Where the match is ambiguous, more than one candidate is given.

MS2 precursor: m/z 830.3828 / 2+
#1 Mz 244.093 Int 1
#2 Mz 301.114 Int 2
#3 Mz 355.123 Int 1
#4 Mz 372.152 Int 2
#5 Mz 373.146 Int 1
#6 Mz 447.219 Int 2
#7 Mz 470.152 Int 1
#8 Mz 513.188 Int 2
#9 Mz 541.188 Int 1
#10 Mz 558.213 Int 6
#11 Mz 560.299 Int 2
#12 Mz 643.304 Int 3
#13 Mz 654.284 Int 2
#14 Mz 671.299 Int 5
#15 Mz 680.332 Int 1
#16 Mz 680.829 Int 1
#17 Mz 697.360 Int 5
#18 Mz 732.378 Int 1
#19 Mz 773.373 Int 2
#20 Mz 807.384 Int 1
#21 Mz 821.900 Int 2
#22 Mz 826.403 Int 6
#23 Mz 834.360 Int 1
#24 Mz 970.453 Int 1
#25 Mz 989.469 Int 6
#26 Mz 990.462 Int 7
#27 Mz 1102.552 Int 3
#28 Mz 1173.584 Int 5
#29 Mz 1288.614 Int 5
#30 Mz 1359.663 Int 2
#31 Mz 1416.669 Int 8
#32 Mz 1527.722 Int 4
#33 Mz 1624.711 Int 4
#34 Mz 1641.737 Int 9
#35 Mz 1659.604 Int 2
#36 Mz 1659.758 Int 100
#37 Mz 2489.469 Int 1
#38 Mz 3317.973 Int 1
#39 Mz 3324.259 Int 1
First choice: DQGADAIYEHINEGK - 99%
Calculated mass: 1658.7536 Da; Error: -1.6 ppm; Intensity explained: 82%; Bond coverage: 10 of 14; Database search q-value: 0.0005; From protein: Cytochrome b-c1 complex subunit 9 (Uqcr10, Q8R1I1); Position in protein: 37-51; Species: Mus musculus; Cleavage: one end was not made by the enzyme
Peak identities:
#1 Mz 244.093 Int 1 (b2)
#2 Mz 301.114 Int 2 (b3)
#3 Mz 355.123 Int 1 (b4-NH3)
#4 Mz 372.152 Int 2 (b4)
#5 Mz 373.146 Int 1 (?)
#6 Mz 447.219 Int 2 (y4)
#7 Mz 470.152 Int 1 (b5-NH3)
#8 Mz 513.188 Int 2 (?)
#9 Mz 541.188 Int 1 (b6-NH3)
#10 Mz 558.213 Int 6 (b6)
#11 Mz 560.299 Int 2 (y5)
#12 Mz 643.304 Int 3 (a7)
#13 Mz 654.284 Int 2 (?)
#14 Mz 671.299 Int 5 (b7)
#15 Mz 680.332 Int 1 (y12++)
#16 Mz 680.829 Int 1 (y12++ isotope)
#17 Mz 697.360 Int 5 (y6)
#18 Mz 732.378 Int 1 (?)
#19 Mz 773.373 Int 2 (?)
#20 Mz 807.384 Int 1 (?)
#21 Mz 821.900 Int 2 (?)
#22 Mz 826.403 Int 6 (y7)
#23 Mz 834.360 Int 1 (b8)
#24 Mz 970.453 Int 1 (?)
#25 Mz 989.469 Int 6 (y8)
#26 Mz 990.462 Int 7 (?)
#27 Mz 1102.552 Int 3 (y9)
#28 Mz 1173.584 Int 5 (y10)
#29 Mz 1288.614 Int 5 (y11)
#30 Mz 1359.663 Int 2 (y12)
#31 Mz 1416.669 Int 8 (y13)
#32 Mz 1527.722 Int 4 (y14-NH3)
#33 Mz 1624.711 Int 4 (?)
#34 Mz 1641.737 Int 9 (?)
#35 Mz 1659.604 Int 2 (?)
#36 Mz 1659.758 Int 100 (prec)
#37 Mz 2489.469 Int 1 (?)
#38 Mz 3317.973 Int 1 (?)
#39 Mz 3324.259 Int 1 (?)

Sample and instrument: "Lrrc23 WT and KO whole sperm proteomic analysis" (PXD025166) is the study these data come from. Sample from Mus musculus. Conditions of this sample: material: sperm; genotype: wild type; extract: urea lysate, trypsin digest. Proteins were cut into peptides with trypsin. These spectra were measured on timsTOF Pro.